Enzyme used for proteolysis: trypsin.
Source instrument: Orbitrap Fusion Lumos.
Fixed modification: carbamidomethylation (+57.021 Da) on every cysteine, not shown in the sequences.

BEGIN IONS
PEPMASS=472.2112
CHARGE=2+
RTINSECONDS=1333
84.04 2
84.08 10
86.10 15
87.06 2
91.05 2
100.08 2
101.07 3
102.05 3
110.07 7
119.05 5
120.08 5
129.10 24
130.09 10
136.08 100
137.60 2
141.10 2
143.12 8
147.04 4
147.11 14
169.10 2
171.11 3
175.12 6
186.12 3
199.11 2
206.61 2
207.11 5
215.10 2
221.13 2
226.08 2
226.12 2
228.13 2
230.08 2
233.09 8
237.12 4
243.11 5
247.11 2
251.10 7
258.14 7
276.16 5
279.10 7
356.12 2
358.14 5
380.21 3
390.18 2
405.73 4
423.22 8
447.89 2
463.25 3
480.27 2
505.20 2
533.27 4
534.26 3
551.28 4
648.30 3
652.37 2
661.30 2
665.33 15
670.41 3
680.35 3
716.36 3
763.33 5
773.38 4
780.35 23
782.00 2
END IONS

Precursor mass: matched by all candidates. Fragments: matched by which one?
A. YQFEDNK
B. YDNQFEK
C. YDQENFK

Best fit: B
The number of matched b and y ions is 2 for A, 7 for B and 4 for C.

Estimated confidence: 99%
Annotation:
- immonium E-H2O, 84.04
- immonium K-NH3, 84.08
- immonium N, 87.06
- immonium Q, 101.07
- immonium E, 102.05
- immonium F, 120.08
- y1-H2O, 129.10
- y1-NH3, 130.09
- immonium Y, 136.08
- y1, 147.11
- internal DN, 230.08
- internal NQ, 243.11
- a2, 251.10
- y2-H2O, 258.14
- y2, 276.16
- b2, 279.10
- internal DNQ, 358.14
- internal NQF, 390.18
- y3, 423.22
- internal DNQF, 505.20
- y4-H2O, 533.27
- y4-NH3, 534.26
- y4, 551.28
- y5-NH3, 648.30
- y5, 665.33
- y6-NH3, 763.33
- y6, 780.35